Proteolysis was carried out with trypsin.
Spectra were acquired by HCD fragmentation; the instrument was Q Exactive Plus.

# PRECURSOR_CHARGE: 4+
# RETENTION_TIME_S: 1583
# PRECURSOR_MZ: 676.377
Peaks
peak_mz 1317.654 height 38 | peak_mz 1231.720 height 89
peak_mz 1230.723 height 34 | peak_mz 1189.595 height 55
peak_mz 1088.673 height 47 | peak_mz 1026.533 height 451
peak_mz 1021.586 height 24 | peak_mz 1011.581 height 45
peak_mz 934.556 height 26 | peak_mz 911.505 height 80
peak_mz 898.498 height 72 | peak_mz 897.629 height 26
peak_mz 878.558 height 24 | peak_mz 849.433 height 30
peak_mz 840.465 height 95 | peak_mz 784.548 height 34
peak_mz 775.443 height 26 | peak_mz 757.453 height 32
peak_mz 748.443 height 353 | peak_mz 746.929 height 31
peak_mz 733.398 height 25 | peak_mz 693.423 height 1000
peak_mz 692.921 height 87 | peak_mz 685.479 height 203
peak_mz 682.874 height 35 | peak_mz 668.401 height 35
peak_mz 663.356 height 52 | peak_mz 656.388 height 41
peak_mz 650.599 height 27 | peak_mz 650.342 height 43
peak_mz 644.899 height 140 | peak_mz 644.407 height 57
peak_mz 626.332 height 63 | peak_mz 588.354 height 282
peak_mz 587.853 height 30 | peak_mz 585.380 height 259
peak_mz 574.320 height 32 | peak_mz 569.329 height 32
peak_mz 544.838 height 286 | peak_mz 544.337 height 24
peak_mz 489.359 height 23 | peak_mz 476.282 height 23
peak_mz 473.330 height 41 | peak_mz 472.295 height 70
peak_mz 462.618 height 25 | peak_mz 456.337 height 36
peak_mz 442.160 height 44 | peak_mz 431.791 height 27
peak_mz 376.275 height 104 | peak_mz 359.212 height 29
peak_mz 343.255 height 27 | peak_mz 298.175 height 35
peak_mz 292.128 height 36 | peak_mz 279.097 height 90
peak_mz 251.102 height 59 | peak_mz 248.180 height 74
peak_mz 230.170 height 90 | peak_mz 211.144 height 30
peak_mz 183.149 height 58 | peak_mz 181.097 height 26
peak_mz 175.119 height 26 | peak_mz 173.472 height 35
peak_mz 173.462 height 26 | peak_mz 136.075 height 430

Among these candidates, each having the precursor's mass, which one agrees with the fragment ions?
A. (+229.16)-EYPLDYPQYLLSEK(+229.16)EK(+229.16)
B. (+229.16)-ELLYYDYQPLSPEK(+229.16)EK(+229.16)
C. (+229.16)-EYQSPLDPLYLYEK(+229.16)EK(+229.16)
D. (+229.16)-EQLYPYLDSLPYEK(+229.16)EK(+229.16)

(+229.16)-ELLYYDYQPLSPEK(+229.16)EK(+229.16), listed as B.

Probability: 0.99
Identified fragments: [(136.075, "immonium Y"), (183.149, "int. PL-CO"), (211.144, "int. PL"), (230.170, "cleaved tag"), (251.102, "int. YD-CO"), (279.097, "int. YD"), (292.128, "int. YQ"), (298.175, "int. PLS"), (359.212, "b1"), (376.275, "y1"), (431.791, "y3++"), (442.160, "int. YYD"), (462.618, "y8+++"), (472.295, "b2"), (544.838, "y5++"), (585.380, "b3"), (588.354, "y6++"), (644.899, "y7++"), (693.423, "y8++"), (748.443, "b4"), (757.453, "y9++"), (911.505, "b5"), (1026.533, "b6"), (1088.673, "y5"), (1189.595, "b7"), (1317.654, "b8")]